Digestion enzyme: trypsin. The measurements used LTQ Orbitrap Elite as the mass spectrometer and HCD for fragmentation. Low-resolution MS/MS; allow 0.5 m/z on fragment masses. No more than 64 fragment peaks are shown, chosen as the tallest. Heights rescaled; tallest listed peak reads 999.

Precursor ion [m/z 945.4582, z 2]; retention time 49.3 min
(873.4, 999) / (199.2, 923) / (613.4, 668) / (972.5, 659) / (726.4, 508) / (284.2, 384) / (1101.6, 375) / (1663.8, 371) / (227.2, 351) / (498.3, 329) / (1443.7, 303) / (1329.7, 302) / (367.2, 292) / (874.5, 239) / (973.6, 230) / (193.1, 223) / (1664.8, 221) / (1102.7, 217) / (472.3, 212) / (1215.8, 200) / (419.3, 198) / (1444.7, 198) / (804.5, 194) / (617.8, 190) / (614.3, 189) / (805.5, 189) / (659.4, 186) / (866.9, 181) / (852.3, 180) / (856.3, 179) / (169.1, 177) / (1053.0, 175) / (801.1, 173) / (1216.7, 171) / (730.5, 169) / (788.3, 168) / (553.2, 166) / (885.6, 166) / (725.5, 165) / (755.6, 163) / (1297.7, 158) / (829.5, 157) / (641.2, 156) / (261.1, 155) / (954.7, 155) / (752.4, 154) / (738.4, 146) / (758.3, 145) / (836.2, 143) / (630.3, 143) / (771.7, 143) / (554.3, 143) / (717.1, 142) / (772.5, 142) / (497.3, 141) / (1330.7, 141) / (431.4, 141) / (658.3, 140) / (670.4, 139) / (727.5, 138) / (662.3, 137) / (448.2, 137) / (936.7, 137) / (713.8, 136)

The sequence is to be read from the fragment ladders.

The precursor is at m/z 945.4582, its charge is 2+, and its neutral mass is 1888.902 Da.

y series | from C-terminus | start H2O + H+ (19.018):
y? 367.2: +348.2 = a gap (residues unknown)
y? 498.3: +131.1 = M
y? 613.4: +115.1 = D
y? 726.4: +113.0 = L/I
y? 873.4: +147.0 = F
y? 972.5: +99.1 = V
y? 1101.6: +129.1 = E
y? 1215.8: +114.2 = N
y? 1329.7: +113.9 = N
y? 1443.7: +114.0 = N
y? 1663.8: +220.1 = a gap that may be G + Y (this step gives no order)
Last y -> MH+ (whole peptide): 226.1 = a gap that may be E + P, or L/I + L/I (this step gives no order)

b-ion ladder, read starting at the N-terminus, from a single proton (1.007):
b2 227.2: +226.2 = a gap that may be E + P, or L/I + L/I (this step gives no order)
b3 284.2: +57.0 = G

Given the precursor mass, the b ion at 284.2 and the y ion at 1443.7 break bonds that are 163.0 apart: Y

The steps fix [226.2]GYNNNEVFLDM[348.2], where a mass stands for residues that they leave open. Leu and Ile weigh the same, so both are written L.

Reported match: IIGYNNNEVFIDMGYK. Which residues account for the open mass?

Gap 226.2 -> II (226.168)
Gap 348.2 -> GYK (348.180)
Total: 1888.903 Da calculated, 1888.902 Da from the precursor.

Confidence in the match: 0.99
Identified fragments: 199.2 is a2; 227.2 is b2; 284.2 is b3; 367.2 is y3; 419.3 is a4; 498.3 is y4; 613.4 is y5; 614.3 is y5 iso1; 726.4 is y6; 727.5 is y6 iso1; 873.4 is y7; 874.5 is y7 iso1; 936.7 is prec-H2O²⁺; 972.5 is y8; 973.6 is y8 iso1; 1101.6 is y9; 1102.7 is y9 iso1; 1215.8 is y10; 1216.7 is y10 iso1; 1329.7 is y11; 1330.7 is y11 iso1; 1443.7 is y12; 1444.7 is y12 iso1; 1663.8 is y14; 1664.8 is y14 iso1